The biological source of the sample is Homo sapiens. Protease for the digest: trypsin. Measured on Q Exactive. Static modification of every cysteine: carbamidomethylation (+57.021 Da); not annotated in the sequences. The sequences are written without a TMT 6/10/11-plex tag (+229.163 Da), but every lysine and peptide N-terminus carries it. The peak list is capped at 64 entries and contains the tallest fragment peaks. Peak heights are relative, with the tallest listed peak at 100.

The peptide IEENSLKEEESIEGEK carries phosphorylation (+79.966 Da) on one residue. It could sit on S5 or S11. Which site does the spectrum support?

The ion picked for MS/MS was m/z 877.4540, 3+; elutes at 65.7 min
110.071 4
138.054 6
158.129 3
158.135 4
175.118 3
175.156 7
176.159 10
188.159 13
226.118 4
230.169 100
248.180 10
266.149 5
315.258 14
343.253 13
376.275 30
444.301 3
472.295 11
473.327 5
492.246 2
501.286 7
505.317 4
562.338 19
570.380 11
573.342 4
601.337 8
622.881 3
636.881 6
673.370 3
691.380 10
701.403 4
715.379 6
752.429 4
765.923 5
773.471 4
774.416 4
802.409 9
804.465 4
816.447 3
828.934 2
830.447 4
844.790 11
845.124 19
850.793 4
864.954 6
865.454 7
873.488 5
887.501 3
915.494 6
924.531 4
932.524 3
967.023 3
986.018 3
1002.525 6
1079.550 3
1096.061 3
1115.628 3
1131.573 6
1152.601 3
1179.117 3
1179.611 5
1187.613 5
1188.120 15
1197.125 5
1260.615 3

It is S11, and not S5, that fits b7++ at 636.881, b5 at 802.409 and b6 at 915.494. Localized to S11: IEENSLKEEES(ph)IEGEK.

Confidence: confident, 99%
Peak annotations: y1 376.28; y2 505.32; y3 562.34; y4 691.38; y5 804.47; b1 343.25; b2 472.30; b3 601.34; b4 715.38; b5 802.41; b6 915.49; b7++ 636.88; b8++ 701.40; b9++ 765.92; b10++ 830.45; y4-H2O 673.37; y6-H3PO4 873.49; y7-H3PO4 1002.53; y8-H3PO4 1131.57; y9-H3PO4 1260.62; b11-H3PO4++ 864.95; b13-H3PO4++ 986.02; a1 315.26; a2 444.30; a3 573.34; a5 774.42; a6 887.50; precursor-H3PO4+++ 844.79; cleaved tag 230.17; precursor-H3PO4+++ isotope 845.12; b11-H3PO4++ isotope 865.45